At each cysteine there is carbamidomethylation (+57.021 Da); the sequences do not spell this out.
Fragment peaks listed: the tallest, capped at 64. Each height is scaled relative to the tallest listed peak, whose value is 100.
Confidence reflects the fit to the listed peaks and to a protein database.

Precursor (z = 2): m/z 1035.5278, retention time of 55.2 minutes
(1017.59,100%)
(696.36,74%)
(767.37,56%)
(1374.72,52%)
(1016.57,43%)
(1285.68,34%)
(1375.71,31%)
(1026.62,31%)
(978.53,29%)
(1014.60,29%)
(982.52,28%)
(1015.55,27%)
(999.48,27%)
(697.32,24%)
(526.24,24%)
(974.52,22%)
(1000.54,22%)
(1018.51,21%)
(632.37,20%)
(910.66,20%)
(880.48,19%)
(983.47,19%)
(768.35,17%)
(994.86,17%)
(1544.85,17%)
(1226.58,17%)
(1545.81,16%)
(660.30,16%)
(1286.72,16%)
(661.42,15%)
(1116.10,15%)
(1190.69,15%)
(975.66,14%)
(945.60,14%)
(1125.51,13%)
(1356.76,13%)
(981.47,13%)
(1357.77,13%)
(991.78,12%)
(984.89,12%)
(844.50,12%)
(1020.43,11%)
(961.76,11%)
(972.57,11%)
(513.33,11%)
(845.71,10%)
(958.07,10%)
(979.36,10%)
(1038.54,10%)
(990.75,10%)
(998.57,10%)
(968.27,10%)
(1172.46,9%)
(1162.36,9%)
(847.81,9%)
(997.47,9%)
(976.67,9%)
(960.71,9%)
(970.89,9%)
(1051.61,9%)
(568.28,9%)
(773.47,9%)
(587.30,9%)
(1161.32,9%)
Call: NIWVFLATSGTLAGIM(+15.99)GM(+15.99)R
Certainty: 99%
Modified residues: oxidation on M16 and oxidation on M18; Elemental formula: C92H148N24O26S2; Calculated mass: 2069.0438 Da; Error: -1.3 ppm; Share of listed intensity explained: 49%; Cleavages seen: 12 of 18; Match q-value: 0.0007; Precursor neutral mass: 2069.041 Da; Stretches of unproven order: I2-V4, G14-I15, M16-R19
Fragment matches: 513.33 [b4], 526.24 [y4], 632.37 [a5], 660.30 [b5], 696.36 [y6], 697.32 [y6 isotope], 767.37 [y7], 768.35 [y7 isotope], 773.47 [b6], 844.50 [b7], 880.48 [y8], 945.60 [b8], 978.53 [y18^2+], 981.47 [y9], 1014.60 [b9-18], 1026.62 [precursor-18^2+], 1038.54 [y10], 1125.51 [y11], 1190.69 [b11], 1226.58 [y12], 1285.68 [b12-18], 1356.76 [b13-18], 1374.72 [b13], 1375.71 [b13 isotope], 1544.85 [b15], 1545.81 [b15 isotope]

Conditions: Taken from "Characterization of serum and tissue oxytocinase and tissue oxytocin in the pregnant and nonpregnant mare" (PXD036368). The sample material stems from Equus caballus. The peptides come from proteins digested with trypsin. The instrument used was Orbitrap Fusion. Low-resolution MS/MS; allow 0.5 m/z on fragment masses.